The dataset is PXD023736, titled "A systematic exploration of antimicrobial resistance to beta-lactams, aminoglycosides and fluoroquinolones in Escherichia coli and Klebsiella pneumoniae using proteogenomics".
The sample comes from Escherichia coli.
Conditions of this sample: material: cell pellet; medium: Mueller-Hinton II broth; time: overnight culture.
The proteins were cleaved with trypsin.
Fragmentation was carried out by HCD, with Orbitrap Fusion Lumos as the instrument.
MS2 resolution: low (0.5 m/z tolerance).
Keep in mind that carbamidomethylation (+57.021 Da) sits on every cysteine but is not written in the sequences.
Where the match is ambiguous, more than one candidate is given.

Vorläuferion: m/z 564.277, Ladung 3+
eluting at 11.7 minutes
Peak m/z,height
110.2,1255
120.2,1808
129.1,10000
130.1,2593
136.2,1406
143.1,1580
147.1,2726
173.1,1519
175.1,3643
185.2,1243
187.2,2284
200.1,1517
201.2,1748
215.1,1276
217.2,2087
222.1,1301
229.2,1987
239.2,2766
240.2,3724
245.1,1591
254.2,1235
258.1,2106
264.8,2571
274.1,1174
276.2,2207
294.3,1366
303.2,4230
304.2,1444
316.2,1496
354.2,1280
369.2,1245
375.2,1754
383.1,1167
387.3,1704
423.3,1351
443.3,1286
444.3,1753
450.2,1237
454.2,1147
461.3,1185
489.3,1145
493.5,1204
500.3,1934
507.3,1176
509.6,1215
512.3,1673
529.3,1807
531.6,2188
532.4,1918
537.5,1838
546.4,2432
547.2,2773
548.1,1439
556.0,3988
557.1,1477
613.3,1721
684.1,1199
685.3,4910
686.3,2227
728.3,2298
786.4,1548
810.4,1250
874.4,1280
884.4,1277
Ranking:
* QKFGINENM(ox)THVEK, probability 99%
Modifications: oxidation on M9
Elemental formula: C72H115N21O24S
Monoisotopic mass: 1689.8145 Da
Intensity explained: 31%
Bonds covered: 7 of 13
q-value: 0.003
Protein's organism: Escherichia coli
Neutral mass: 1689.809 Da
What each peak is: 110.2 H immonium, 120.2 F immonium, 129.1 y(1)-18 or b(2)(2+), 147.1 y(1), 229.2 a(2), 239.2 b(2)-18, 240.2 b(2)-17, 258.1 y(2)-18, 276.2 y(2), 375.2 y(3), 443.3 b(4)-18, 444.3 b(4)-17, 461.3 b(4), 512.3 y(4), 613.3 y(5), 874.4 y(7)